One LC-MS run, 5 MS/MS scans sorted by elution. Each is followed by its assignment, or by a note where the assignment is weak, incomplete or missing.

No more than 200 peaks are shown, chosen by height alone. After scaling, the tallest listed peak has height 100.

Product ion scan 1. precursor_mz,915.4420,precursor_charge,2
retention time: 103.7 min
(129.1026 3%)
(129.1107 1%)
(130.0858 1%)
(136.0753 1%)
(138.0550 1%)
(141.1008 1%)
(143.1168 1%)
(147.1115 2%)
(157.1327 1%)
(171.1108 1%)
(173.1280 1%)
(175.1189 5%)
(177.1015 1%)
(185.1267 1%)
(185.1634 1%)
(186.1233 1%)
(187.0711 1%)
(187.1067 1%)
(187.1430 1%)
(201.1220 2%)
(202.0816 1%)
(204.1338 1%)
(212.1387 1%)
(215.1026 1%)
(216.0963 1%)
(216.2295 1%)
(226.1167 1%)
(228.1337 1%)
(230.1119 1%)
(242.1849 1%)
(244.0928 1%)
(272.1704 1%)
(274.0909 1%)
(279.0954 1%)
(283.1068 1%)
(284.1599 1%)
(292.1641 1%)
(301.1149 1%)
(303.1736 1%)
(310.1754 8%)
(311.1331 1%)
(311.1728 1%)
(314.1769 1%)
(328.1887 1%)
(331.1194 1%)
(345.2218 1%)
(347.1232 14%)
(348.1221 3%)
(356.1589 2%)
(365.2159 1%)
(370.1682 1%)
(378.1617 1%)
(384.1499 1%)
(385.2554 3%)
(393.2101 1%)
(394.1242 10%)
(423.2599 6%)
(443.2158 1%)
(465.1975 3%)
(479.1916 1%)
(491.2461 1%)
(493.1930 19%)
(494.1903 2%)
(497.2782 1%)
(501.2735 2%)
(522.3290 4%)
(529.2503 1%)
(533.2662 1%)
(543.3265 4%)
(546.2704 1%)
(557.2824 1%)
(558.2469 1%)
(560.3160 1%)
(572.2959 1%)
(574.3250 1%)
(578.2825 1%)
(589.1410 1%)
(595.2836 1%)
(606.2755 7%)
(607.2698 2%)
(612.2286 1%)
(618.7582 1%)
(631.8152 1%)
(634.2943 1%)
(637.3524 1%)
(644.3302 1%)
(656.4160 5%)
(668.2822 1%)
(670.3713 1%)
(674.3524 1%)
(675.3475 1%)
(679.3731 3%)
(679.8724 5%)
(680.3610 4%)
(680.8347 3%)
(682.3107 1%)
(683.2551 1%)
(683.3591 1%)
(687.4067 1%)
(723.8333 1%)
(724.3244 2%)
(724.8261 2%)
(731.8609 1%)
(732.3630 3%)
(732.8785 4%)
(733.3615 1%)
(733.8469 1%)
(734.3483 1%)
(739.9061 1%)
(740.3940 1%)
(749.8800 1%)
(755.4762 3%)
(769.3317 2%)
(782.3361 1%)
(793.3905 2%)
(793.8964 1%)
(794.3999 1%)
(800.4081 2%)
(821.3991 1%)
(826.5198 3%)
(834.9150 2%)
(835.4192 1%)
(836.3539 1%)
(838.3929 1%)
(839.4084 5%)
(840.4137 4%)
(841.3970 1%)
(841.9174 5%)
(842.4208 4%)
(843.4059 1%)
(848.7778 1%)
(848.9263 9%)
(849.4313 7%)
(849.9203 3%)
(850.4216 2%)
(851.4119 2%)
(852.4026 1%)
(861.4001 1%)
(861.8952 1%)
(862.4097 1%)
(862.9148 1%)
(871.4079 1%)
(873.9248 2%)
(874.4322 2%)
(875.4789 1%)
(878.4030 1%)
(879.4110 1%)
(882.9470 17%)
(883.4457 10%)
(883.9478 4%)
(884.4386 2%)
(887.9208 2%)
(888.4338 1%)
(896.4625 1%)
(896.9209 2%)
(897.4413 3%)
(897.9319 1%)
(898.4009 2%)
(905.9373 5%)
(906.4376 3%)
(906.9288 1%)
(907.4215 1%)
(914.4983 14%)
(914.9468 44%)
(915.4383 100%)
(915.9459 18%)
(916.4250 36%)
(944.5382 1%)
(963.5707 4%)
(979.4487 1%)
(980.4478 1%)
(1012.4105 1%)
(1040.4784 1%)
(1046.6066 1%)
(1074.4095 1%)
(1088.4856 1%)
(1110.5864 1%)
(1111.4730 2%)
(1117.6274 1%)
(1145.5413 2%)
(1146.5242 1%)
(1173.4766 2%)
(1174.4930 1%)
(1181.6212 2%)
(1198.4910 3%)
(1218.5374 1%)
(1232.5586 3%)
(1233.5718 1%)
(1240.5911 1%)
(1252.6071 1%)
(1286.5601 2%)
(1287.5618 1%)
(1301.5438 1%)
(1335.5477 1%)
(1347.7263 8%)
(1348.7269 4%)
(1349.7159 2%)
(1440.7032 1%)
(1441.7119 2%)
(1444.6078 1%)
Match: GGESSTEAM(ox)HAVLGTPLR picked at isotope +1 (very likely)
Modifications: oxidation on M9
What each peak is: precursor++ 914.9468, b10-H2O++ 493.1930, precursor-CH4SO++ 882.9470, precursor-CH4SO++ 13C 883.4457, y16-H2O++ 848.9263, y16-H2O++ 13C 849.4313, precursor-H2O++ 905.9373, y1+ 175.1189, y6+ 656.4160, y9+ 963.5707, precursor-CH4SO++ 13C2 883.9478, y5+ 543.3265, y8+ 826.5198, y7+ 755.4762, precursor-H2O++ 13C 906.4376, y3+ 385.2554, int. EAM(ox) 348.1221, b12+ 1173.4766, y11+ 1181.6212, y15++ 793.3905, b13+ 1286.5601, b15+ 1444.6078, y10+ 1110.5864, y10-CH4SO+ 1046.6066, y14++ 749.8800, b13+ 13C 1287.5618, a3+ 216.0963, y15++ 13C2 794.3999, y15++ 13C 793.8964, b11+ 1074.4095, b3+ 244.0928, b4+ 331.1194

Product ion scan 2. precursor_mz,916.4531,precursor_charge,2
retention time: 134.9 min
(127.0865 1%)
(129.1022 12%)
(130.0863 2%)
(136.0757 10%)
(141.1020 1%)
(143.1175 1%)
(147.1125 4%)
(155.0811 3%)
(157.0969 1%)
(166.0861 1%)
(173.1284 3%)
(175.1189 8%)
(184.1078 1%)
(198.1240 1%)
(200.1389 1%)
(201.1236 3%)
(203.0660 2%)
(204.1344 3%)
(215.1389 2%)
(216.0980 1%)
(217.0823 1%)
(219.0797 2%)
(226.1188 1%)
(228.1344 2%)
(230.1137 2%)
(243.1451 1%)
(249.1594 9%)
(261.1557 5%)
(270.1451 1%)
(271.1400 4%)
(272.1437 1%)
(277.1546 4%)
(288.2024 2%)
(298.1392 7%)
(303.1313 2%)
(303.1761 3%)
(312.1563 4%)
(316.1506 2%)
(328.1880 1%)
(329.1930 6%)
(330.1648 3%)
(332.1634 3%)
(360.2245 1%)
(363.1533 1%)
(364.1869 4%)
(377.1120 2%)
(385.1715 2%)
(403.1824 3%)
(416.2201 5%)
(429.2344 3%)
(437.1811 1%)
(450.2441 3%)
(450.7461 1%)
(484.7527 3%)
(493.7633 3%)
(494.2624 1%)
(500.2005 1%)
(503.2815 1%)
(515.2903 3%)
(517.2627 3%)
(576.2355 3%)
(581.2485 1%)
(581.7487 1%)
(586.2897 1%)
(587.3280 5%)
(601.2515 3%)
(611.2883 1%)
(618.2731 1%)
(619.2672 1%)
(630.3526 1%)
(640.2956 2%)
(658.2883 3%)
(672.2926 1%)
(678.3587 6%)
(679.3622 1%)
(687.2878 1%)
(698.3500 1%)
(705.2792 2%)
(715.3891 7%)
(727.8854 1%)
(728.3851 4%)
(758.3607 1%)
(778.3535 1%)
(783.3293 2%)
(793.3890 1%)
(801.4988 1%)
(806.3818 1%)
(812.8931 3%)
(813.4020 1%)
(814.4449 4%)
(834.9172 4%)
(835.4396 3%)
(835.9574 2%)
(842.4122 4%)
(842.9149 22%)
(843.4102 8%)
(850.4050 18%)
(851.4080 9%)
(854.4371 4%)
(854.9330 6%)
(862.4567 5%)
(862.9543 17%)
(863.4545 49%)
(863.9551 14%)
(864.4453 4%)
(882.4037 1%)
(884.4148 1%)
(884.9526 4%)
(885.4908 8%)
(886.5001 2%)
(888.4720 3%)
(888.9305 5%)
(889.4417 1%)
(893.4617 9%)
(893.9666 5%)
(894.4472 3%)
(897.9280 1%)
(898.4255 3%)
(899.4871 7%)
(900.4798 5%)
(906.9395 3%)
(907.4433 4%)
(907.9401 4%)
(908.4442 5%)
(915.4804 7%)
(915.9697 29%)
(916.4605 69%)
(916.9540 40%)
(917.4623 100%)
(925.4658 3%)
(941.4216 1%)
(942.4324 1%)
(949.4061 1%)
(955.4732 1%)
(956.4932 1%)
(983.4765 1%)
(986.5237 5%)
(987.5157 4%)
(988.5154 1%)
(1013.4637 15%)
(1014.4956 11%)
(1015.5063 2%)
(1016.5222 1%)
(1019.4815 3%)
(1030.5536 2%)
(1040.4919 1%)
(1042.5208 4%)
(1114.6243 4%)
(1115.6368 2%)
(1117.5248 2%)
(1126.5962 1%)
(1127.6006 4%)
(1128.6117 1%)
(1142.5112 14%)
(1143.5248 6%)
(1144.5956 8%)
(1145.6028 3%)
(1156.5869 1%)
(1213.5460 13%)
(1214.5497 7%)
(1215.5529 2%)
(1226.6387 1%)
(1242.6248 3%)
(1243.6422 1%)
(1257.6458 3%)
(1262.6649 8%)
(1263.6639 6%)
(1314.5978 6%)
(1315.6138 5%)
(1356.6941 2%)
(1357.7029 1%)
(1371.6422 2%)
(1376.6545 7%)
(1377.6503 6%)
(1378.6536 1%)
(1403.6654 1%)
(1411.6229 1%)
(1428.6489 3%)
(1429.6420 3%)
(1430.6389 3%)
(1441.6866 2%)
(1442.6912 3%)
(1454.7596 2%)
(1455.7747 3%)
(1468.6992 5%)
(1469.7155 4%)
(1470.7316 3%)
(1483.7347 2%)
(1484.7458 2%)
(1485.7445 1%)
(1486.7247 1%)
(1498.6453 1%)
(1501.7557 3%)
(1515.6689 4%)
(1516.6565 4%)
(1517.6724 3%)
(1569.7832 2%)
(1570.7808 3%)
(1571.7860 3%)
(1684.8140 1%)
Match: FP(ox)SQNDLEAVQGNIQR (long shot)
What each peak is: y15++ 842.9149, y8+ 885.4908, y1+ 175.1189, y15++ 13C 843.4102, y6+ 715.3891, y5+ 587.3280, precursor-H2O++ 13C2 908.4442, precursor-H2O++ 907.4433, y10+ 1127.6006, y7+ 814.4449, precursor-H2O++ 13C 907.9401, y2+ 303.1761, y11+ 1242.6248, y8+ 13C 886.5001, y12+ 1356.6941, b10+ 1117.5248, b6+ 705.2792, y12+ 13C 1357.7029, y15+ 1684.8140, y6-NH3+ 698.3500, y10+ 13C 1128.6117

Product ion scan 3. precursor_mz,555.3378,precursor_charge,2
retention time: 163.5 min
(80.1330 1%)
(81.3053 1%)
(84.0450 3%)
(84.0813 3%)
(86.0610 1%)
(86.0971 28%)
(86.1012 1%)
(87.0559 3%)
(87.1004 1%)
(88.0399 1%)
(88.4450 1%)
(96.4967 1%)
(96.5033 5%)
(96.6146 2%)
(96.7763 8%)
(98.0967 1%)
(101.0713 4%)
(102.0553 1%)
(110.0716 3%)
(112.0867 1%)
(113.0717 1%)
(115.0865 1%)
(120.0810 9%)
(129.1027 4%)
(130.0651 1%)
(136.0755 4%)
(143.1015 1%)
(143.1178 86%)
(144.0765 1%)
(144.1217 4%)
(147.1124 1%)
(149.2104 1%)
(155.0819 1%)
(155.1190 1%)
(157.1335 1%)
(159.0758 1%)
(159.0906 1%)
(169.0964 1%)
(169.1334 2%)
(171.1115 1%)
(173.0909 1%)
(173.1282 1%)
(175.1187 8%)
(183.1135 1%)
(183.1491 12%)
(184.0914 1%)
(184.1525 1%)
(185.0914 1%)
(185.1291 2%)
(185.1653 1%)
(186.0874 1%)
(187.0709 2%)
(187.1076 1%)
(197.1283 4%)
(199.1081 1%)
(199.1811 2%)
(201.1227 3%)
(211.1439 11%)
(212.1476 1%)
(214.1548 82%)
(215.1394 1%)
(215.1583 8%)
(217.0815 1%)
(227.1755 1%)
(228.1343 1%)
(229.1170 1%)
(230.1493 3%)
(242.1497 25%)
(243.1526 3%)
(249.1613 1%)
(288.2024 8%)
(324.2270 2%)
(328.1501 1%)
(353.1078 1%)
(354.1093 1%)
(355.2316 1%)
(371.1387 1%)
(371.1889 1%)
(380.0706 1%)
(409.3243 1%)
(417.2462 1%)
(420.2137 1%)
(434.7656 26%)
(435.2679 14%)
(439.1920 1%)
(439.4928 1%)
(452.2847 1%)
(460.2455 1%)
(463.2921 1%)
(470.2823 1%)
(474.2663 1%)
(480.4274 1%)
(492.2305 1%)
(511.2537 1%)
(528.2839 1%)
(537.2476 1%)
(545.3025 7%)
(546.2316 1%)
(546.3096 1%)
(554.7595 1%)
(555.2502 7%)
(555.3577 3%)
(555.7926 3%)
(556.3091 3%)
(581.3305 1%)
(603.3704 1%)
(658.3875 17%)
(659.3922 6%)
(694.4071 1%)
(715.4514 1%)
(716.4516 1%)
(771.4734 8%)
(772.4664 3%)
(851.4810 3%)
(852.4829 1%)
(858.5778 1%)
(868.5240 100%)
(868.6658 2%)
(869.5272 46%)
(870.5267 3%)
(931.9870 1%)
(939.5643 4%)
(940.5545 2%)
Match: (cam)-LAPLLQELR (very likely)
Modifications: carbamidomethylation on the N-terminus; Precursor mass error: +0.5 ppm
What each peak is: y7+ 868.5240, a1+ 143.1178, a2+ 214.1548, y7+ 13C 869.5272, immonium L/I 86.0971, y7++ 434.7656, b2+ 242.1497, y5+ 658.3875, y7++ 13C 435.2679, int. PL-CO 183.1491, int. PL 211.1439, a2+ 13C 215.1583, y6+ 771.4734, y2+ 288.2024, y1+ 175.1187, y4+ 545.3025, y5+ 13C 659.3922, y8+ 939.5643, a1+ 13C 144.1217, immonium Q 101.0713, immonium E-H2O 84.0450, y7+ 13C2 870.5267, b2+ 13C 243.1526, int. PLL 324.2270, int. LL-CO 199.1811, immonium E 102.0553, y4+ 13C 546.3096, int. LL 227.1755, y3+ 417.2462, y8++ 470.2823, int. PLLQE 581.3305, b4+ 452.2847, int. AP 169.0964, immonium L/I 13C 87.1004, int. LLQ 355.2316, immonium R-NH3 112.0867, int. LQE 371.1889, b1+ 171.1115, int. PL 13C 212.1476, int. PL-CO 13C 184.1525

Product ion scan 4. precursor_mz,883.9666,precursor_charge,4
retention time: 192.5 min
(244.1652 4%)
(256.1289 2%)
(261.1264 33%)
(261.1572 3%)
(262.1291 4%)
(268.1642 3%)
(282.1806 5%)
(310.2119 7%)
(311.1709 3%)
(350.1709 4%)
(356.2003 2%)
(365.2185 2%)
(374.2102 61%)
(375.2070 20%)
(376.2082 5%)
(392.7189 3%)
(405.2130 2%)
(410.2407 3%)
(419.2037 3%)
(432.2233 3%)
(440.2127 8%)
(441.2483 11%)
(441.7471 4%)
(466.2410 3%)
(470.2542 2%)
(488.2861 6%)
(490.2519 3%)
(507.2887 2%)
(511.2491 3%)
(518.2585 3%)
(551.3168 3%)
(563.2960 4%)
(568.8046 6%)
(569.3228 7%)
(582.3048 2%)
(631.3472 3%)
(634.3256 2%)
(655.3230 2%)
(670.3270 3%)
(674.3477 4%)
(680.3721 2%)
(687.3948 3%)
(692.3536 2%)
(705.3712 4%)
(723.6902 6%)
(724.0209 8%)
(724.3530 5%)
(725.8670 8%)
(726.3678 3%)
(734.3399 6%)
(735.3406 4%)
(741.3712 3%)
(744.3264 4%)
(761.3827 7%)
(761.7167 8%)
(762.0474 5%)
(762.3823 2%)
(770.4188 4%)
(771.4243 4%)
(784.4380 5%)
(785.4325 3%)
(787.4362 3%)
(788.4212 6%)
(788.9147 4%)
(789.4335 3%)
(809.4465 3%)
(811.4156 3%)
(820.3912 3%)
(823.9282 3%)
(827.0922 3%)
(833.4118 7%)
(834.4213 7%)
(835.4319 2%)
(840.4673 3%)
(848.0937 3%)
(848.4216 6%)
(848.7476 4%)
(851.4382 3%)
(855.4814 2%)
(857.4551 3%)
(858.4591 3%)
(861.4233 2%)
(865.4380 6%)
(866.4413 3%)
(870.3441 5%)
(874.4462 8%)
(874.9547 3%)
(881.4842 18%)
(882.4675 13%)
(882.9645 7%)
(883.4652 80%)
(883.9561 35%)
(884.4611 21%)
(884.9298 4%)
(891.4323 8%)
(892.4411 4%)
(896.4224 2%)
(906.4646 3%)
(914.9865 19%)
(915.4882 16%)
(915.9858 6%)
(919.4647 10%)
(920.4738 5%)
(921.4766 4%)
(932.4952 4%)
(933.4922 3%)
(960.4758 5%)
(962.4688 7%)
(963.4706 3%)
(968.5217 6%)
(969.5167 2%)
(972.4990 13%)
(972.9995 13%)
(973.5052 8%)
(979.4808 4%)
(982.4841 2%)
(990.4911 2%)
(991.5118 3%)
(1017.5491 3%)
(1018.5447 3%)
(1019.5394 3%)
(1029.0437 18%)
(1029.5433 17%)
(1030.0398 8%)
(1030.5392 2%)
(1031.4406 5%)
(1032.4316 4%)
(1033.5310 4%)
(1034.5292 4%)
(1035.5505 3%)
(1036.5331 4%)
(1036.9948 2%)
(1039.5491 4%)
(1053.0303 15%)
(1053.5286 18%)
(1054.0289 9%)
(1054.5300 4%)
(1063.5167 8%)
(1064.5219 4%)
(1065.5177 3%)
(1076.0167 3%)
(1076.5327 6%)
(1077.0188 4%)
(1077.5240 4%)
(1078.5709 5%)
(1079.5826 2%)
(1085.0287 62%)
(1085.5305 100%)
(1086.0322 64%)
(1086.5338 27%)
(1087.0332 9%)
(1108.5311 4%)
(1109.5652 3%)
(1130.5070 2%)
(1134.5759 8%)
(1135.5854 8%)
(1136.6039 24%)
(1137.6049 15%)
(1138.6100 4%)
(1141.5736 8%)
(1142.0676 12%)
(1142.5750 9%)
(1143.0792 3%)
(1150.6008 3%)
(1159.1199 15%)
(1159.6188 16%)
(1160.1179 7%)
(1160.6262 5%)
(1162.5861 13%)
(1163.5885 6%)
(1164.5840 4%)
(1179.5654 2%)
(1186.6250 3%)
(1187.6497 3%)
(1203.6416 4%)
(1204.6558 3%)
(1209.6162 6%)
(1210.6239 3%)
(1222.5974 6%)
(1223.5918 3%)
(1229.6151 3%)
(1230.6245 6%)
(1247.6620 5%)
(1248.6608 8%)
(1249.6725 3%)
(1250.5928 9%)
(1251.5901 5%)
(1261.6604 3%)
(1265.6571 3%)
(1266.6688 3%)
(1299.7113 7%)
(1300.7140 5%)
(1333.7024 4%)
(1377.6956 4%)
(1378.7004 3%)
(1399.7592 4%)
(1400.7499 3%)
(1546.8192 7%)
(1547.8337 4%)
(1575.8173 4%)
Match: NLPGQAVMAPVMPAPVAAAVAPAAAEPASPPPAATATR picked at isotope +1 (very likely)
Modifications: none
What each peak is: y12+ 1136.6039, y9+ 881.4842, y12+ 13C 1137.6049, y9++ 441.2483, y13-H2O+ 13C 1248.6608, b10-NH3+ 962.4688, y17++ 788.4212, b9-NH3+ 865.4380, b12+ 1209.6162, y12++ 568.8046, y10+ 968.5217, y13-H2O+ 1247.6620, y8+ 784.4380, b11+ 1078.5709, y9++ 13C 441.7471, b6-H2O+ 563.2960, y12+ 13C2 1138.6100, y17+ 1575.8173, y11+ 1039.5491, b14+ 1377.6956, b9-NH3+ 13C 866.4413, y8++ 392.7189, y13+ 1265.6571, b10-NH3+ 13C 963.4706, y13+ 13C 1266.6688, b12+ 13C 1210.6239, y13-H2O+ 13C2 1249.6725, b8+ 811.4156, y18++ 823.9282, b14+ 13C 1378.7004, b7+ 680.3721, b11+ 13C 1079.5826, y10+ 13C 969.5167

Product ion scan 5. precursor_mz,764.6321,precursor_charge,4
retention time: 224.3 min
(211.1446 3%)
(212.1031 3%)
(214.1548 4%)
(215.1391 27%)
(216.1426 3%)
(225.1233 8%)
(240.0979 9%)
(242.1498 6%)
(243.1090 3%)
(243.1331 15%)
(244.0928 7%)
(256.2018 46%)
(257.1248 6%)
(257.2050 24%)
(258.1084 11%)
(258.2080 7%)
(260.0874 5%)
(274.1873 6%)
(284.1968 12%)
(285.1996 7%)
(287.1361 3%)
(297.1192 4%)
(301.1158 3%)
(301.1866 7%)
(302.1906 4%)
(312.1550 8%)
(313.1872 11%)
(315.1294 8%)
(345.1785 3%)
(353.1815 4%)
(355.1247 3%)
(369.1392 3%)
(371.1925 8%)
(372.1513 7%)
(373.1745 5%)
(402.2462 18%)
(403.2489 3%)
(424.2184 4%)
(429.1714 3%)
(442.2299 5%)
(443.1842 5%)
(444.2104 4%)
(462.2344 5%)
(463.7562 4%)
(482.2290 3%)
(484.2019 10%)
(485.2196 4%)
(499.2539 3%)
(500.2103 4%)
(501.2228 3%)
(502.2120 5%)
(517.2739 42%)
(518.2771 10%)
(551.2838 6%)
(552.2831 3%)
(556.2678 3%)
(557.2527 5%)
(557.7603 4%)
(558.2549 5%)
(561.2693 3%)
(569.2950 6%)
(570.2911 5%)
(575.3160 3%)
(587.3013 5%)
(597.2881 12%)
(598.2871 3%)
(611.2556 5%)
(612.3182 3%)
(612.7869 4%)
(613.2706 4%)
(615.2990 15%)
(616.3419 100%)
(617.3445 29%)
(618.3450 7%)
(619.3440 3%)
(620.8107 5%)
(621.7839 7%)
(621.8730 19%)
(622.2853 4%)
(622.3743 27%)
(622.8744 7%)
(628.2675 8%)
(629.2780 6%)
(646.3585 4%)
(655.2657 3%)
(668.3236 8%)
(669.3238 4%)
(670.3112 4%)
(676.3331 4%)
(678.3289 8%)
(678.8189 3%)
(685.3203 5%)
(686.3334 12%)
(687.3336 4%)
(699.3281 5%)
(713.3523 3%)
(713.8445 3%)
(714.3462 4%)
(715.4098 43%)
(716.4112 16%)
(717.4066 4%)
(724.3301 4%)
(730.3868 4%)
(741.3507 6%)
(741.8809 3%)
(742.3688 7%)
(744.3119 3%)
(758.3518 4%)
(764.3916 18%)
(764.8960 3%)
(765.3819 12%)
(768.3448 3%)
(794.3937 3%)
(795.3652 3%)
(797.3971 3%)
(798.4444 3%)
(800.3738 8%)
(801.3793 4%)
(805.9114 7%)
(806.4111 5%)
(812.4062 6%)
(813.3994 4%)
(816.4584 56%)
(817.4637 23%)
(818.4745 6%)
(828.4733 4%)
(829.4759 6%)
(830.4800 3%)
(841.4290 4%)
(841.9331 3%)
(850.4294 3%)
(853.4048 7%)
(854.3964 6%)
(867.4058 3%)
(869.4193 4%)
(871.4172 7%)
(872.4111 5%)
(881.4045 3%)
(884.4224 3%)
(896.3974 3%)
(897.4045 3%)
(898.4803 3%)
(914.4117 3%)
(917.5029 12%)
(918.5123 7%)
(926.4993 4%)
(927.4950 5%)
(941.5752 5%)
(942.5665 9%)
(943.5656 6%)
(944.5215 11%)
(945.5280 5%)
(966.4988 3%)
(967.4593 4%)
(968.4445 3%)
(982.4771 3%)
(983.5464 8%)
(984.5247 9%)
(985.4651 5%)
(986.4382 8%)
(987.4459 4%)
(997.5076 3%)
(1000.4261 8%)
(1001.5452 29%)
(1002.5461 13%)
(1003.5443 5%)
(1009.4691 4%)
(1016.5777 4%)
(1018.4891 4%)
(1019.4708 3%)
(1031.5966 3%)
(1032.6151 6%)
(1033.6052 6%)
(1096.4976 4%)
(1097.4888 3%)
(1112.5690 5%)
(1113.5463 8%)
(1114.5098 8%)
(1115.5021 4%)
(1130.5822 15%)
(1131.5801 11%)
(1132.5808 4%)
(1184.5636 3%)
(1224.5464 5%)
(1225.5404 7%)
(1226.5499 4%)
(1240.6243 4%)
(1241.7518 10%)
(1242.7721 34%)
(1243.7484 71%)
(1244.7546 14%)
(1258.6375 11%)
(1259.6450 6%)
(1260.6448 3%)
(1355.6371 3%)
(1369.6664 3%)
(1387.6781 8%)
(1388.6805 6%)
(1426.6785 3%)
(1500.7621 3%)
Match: EISN(deam)GIANADQQLAQLEQEGQTVVDQVR picked at isotope +1 (very likely)
Modifications: deamidation on N4
What each peak is: y5+ 616.3419, y7+ 816.4584, y6+ 715.4098, y4+ 517.2739, y5+ 13C 617.3445, y9+ 1001.5452, a2+ 215.1391, y7+ 13C 817.4637, y3+ 402.2462, y6+ 13C 716.4112, b2+ 243.1331, y10+ 1130.5822, b6+ 615.2990, y9+ 13C 1002.5461, b7+ 686.3334, b6-H2O+ 597.2881, int. QLA 313.1872, y11+ 1258.6375, int. EQ 258.1084, y8+ 944.5215, y10+ 13C 1131.5801, b5-H2O+ 484.2019, y4+ 13C 518.2771, int. EQ-H2O 240.0979, int. QLE 371.1925, b7-H2O+ 668.3236, y12+ 1387.6781, b3-H2O+ 312.1550, b11+ 1114.5098, y10-NH3+ 1113.5463, b8+ 800.3738, int. ADQ 315.1294, b10+ 986.4382, b2-H2O+ 225.1233, b9+ 871.4172, y13-NH3++ 742.3688, y14-H2O++ 805.9114, y5+ 13C2 618.3450, int. DQQ 372.1513, b9-H2O+ 853.4048, b12-NH3+ 1225.5404, int. DQ 244.0928, y2+ 274.1873, int. QL 242.1498, int. QQ 257.1248, b9-NH3+ 854.3964, y7+ 13C2 818.4745, y11+ 13C 1259.6450, y12+ 13C 1388.6805, y10-H2O+ 1112.5690, b5+ 502.2120, int. AQLE 442.2299, b12-H2O+ 1224.5464, int. SN(deam)G 260.0874, y14-H2O++ 13C 806.4111, a6+ 587.3013, y9+ 13C2 1003.5443, y8-NH3+ 927.4950, y8+ 13C 945.5280, int. ISN(deam)G 373.1745, b7+ 13C 687.3336, b8+ 13C 801.3793, y8-H2O+ 926.4993, int. QL-CO 214.1548, b7-H2O+ 13C 669.3238, y8-H2O++ 463.7562, y15-H2O++ 841.4290, y10+ 13C2 1132.5808, y11-H2O+ 1240.6243, int. QLE-H2O 353.1815, b11-H2O+ 1096.4976, b10+ 13C 987.4459, b12-NH3+ 13C 1226.5499, y13+ 1500.7621, y3+ 13C 403.2489, b14+ 1426.6785, b13+ 1355.6371, y15++ 850.4294, y12-H2O+ 1369.6664, y11+ 13C2 1260.6448, b6-H2O+ 13C 598.2871, int. NADQ 429.1714, y7-H2O+ 798.4444, int. QLEQ 499.2539, y15-H2O++ 13C 841.9331, y5+ 13C3 619.3440, y13-H2O++ 741.8809, a2+ 13C 216.1426, int. GQT 287.1361, int. NAD 301.1158

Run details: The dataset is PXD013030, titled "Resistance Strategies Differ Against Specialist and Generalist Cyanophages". The sample: organism: Synechococcus; treatment: cyanophage infection. For digestion, trypsin was used. For these measurements the instrument was Q Exactive and fragmentation was done by HCD.